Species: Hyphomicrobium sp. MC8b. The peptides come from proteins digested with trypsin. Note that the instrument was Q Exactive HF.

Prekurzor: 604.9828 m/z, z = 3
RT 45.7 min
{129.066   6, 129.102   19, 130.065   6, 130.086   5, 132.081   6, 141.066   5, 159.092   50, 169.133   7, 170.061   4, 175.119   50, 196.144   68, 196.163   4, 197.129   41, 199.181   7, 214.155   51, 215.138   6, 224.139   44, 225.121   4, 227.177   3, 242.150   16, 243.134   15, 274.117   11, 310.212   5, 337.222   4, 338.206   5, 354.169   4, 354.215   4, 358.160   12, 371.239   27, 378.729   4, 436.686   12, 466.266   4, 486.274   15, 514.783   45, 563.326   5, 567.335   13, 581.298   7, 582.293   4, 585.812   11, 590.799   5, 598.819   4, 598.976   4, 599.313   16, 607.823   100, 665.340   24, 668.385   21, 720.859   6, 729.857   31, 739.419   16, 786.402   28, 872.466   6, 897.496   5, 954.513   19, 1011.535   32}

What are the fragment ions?
y1 (175.119), y3 (371.239), y7++ (378.729), y10++ (486.274), y11++ (514.783), y12++ (607.823), y13++ (665.340), y14++ (729.857), y15++ (786.402), b2 (242.150), y3-NH3 (354.215), y5-NH3 (567.335), y6-NH3 (668.385), y7-NH3 (739.419), y9-NH3 (897.496), y10-NH3 (954.513), y11-NH3 (1011.535), y12-H2O++ (598.819), y14-H2O++ (720.859), b2-H2O (224.139), b2-NH3 (225.121), b3-H2O (337.222), b3-NH3 (338.206), b4-H2O (466.266), b5-H2O (581.298), a2 (214.155), prec-H2O+++ (598.976), int. PV-CO (169.133), int. PV (197.129), int. LI-CO (199.181), int. IE-CO (215.138), int. LI (227.177), int. IE (243.134), int. IED (358.160), Imm-W (159.092)

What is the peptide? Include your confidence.
QLIEDWGGGTATGRPVR (99%)

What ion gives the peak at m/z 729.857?
m/z 729.857 = y14++; the last 14 residues (EDWGGGTATGRPVR), charge 2+.

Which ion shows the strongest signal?
m/z 607.823 is identified as y12++, representing the last 12 residues (WGGGTATGRPVR), charge 2+.

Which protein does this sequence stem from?
Formate dehydrogenase beta subunit (SAMN04488557_0829, A0A1I7MZG5, Hyphomicrobium facile), residues 361 to 377.

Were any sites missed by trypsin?
Missed sites: 0.